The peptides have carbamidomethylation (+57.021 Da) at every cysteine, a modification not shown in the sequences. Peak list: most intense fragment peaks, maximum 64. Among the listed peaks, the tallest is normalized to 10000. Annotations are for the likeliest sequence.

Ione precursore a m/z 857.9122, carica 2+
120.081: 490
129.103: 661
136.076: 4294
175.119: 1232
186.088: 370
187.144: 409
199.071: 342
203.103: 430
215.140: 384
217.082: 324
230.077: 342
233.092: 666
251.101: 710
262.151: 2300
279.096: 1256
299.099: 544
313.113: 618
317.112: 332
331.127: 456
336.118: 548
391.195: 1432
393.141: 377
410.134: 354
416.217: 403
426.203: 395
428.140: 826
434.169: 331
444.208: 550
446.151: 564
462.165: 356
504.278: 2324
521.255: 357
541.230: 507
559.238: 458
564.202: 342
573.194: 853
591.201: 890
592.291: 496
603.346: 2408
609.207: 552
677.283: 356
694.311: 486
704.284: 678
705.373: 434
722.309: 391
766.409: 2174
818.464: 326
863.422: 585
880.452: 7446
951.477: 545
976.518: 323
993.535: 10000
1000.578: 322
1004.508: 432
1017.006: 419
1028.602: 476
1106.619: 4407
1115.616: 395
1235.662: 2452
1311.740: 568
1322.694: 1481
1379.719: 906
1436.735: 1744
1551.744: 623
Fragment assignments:
m/z 993.535: y8+
m/z 880.452: y7+
m/z 1106.619: y9+
m/z 136.076: immonium Y
m/z 1235.662: y10+
m/z 603.346: y5+
m/z 504.278: y4+
m/z 262.151: y2+
m/z 766.409: y6+
m/z 1436.735: y13+
m/z 1322.694: y11+
m/z 391.195: y3+
m/z 279.096: b2+
m/z 175.119: y1+
m/z 1379.719: y12+
m/z 591.201: b6-H2O+
m/z 251.101: a2+
m/z 704.284: b7-H2O+
m/z 863.422: y7-NH3+
m/z 336.118: b3+
m/z 331.127: internal-GGSE
m/z 393.141: b4+
m/z 462.165: b5-H2O+
m/z 199.071: internal-SE-H2O
m/z 230.077: internal-DGG
m/z 217.082: internal-SE
m/z 976.518: y8-NH3+
Matches:
1. YDGGSEIINYVLESR	90%
Modified residues: none | Precursor error: -6.5 ppm | Explained intensity: 75% | Organism: Mus musculus | Precursor neutral mass: 1713.810 Da | Order taken from the database: Y1-D2

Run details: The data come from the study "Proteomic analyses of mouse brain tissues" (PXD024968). The specimen is from Mus musculus. Protein digestion was performed with trypsin. MS2 spectra: HCD, acquired on Q Exactive HF.